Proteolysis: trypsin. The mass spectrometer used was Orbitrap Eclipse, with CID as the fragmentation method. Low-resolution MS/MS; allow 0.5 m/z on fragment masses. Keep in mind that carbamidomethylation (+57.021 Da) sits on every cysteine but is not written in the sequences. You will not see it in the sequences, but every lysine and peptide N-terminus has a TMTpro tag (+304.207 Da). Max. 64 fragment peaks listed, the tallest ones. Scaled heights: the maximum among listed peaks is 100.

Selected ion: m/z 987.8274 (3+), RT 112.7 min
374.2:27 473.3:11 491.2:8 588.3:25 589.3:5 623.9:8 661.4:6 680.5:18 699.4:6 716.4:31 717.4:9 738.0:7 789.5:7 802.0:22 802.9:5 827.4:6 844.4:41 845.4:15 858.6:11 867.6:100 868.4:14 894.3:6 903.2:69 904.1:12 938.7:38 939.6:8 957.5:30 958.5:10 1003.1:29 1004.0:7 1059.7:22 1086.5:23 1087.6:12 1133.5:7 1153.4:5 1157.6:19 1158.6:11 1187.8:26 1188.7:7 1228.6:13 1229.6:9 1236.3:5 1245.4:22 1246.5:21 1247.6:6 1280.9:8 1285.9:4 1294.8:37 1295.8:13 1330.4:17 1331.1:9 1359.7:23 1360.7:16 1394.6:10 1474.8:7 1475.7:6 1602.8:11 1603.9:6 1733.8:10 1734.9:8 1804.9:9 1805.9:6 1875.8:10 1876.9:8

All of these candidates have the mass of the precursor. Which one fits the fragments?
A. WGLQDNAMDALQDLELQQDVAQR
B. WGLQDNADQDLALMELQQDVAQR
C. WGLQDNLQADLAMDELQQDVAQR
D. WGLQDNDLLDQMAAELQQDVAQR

Selected: D, WGLQDNDLLDQMAAELQQDVAQR. Matches among the b and y ions: 13 for A, 14 for B, 14 for C and 25 for D.

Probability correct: 99%
Fragment ions: y3 (374.2); y4 (473.3); y5 (588.3); y6 (716.4); y7 (844.4); y8 (957.5); y9 (1086.5); y10 (1157.6); y11 (1228.6); y12^2 (680.5); b1 (491.2); b3 (661.4); b4 (789.5); b7 (1133.5); b8^2 (623.9); b10 (1474.8); b10^2 (738.0); b12 (1733.8); b12^2 (867.6); b13 (1804.9); b13^2 (903.2); b14 (1875.8); b14^2 (938.7); b15^2 (1003.1); b16^2 (1059.7); b18^2 (1187.8); b19^2 (1245.4); b20^2 (1294.8); b21^2 (1330.4); b22^2 (1394.6); y6-NH3 (699.4); y7-NH3 (827.4); y14^2 or b11^2 (802.0); y15^2 or b12-H2O^2 (858.6); y12 or b9 (1359.7); y14 or b11 (1602.8); y5+i (589.3); y6+i (717.4); y7+i (845.4); y8+i (958.5); y9+i (1087.6); y10+i (1158.6); y11+i (1229.6); b10+i (1475.7); b12+i (1734.9); b13+i (1805.9); b14+i (1876.9)